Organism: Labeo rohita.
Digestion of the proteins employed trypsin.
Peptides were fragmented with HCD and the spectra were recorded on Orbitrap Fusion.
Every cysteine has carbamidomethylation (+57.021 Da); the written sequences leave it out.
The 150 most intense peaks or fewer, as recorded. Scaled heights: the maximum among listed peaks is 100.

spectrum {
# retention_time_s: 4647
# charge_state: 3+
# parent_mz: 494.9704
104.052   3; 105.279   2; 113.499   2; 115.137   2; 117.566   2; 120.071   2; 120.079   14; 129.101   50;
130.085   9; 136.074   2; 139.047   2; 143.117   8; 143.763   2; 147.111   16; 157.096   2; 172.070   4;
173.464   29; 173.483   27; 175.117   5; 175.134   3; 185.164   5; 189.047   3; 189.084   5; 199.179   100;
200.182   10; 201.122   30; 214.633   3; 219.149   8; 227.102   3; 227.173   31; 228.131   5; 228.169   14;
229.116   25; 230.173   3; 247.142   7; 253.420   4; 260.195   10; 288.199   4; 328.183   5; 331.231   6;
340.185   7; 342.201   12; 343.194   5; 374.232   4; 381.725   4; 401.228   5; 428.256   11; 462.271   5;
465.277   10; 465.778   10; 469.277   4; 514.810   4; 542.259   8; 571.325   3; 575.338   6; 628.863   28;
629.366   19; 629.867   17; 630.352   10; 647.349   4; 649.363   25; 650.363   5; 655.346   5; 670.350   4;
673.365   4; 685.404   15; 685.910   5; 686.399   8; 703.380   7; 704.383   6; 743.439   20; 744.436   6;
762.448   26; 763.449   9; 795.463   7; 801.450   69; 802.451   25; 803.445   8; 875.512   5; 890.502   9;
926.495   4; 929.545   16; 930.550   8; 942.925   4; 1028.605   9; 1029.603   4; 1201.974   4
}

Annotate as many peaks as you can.
147.111 is y1 +K; 260.195 is y2 +L; 331.231 is y3 +A; 462.271 is y4 +M; 801.450 is y7 +PEI; 401.228 is y7++; 929.545 is y8 +K; 465.277 is y8++; 1028.605 is y9 +V; 514.810 is y9++; 628.863 is y11++ +DI; 685.404 is y12++ +L; 227.173 is b2 +LL; 342.201 is b3 +D; 129.101 is y1-H2O; 130.085 is y1-NH3; 199.179 is a2; 201.122 is internal LD-CO; 227.102 is internal PE; 228.169 is internal VK; 229.116 is internal LD; 328.183 is internal DIV; 340.185 is internal PEI; 542.259 is internal PEIMA; 655.346 is internal PEIMAL; 104.052 is imm. M; 200.182 is a2 isotope; 465.778 is y8++ isotope; 629.366 is y11++ isotope; 629.867 is y11++ 2nd isotope; 685.910 is y12++ isotope; 802.451 is y7 isotope; 930.550 is y8 isotope; 1029.603 is y9 isotope

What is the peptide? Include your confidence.
LLDIVKPEIMALK - 99%